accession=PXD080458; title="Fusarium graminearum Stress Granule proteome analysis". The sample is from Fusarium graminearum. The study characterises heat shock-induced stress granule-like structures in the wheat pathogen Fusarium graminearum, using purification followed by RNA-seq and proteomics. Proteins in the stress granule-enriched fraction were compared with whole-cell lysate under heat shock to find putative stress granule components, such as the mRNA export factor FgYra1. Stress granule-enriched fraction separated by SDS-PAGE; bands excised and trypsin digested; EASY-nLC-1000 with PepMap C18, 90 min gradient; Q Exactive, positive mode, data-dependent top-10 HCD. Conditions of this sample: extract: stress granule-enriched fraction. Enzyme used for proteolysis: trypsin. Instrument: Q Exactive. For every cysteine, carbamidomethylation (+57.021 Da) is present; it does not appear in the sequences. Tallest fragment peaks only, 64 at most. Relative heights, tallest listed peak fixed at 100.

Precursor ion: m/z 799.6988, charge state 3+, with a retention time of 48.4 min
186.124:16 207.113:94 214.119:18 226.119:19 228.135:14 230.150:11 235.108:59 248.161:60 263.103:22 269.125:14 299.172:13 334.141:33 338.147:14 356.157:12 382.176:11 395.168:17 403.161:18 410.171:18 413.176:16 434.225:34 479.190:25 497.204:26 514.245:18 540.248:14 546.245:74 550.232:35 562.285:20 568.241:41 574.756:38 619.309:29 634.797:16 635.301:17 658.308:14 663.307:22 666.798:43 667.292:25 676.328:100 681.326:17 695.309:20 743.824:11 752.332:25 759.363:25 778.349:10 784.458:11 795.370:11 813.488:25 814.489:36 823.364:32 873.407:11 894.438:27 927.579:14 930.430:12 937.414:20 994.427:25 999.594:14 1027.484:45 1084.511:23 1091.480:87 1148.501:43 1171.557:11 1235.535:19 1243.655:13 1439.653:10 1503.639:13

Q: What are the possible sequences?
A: SFFDAINVGGGPSGPGNM(ox)GGGAGETK (0.99)

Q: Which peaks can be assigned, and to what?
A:
* 186.12 = int. NV-CO
* 207.11 = a2
* 214.12 = int. NV
* 228.14 = int. IN
* 230.15 = y2-H2O
* 235.11 = b2
* 248.16 = y2
* 263.10 = int. FD
* 269.13 = int. PGN
* 299.17 = int. AIN
* 334.14 = int. FDA
* 382.18 = b3
* 410.17 = int. FFD
* 434.23 = y4
* 479.19 = b4-H2O
* 497.20 = b4
* 514.25 = y12-CH4SO^2
* 540.25 = a5
* 546.25 = y12^2
* 550.23 = b5-H2O
* 562.29 = y6
* 568.24 = b5
* 574.76 = y13^2
* 619.31 = y7
* 634.80 = y15-CH4SO^2
* 635.30 = y15-CH4SO^2 13C
* 663.31 = y16-CH4SO^2
* 666.80 = y15^2
* 676.33 = y8
* 681.33 = b6
* 695.31 = y16^2
* 743.82 = y18-NH3^2
* 752.33 = y18^2
* 759.36 = y9-CH4SO
* 778.35 = b7-NH3
* 795.37 = b7
* 823.36 = y9
* 873.41 = y10-CH4SO
* 894.44 = b8
* 930.43 = y11-CH4SO
* 937.41 = y10
* 994.43 = y11
* 1027.48 = y12-CH4SO
* 1084.51 = y13-CH4SO
* 1091.48 = y12
* 1148.50 = y13
* 1235.54 = y14
* 1439.65 = y18-CH4SO

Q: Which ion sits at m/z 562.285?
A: The peak at m/z 562.285 belongs to y6, i.e. the last 6 residues (GAGETK), charge 1+.

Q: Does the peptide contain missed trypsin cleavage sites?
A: It has none.

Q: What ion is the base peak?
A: Ion: y8. m/z: 676.328. Corresponds to the last 8 residues (GGGAGETK), charge 1+.

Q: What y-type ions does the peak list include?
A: y2, y4, y6, y7, y8, y9, y10, y11, y12, y13, y14, y15, y16 and y18.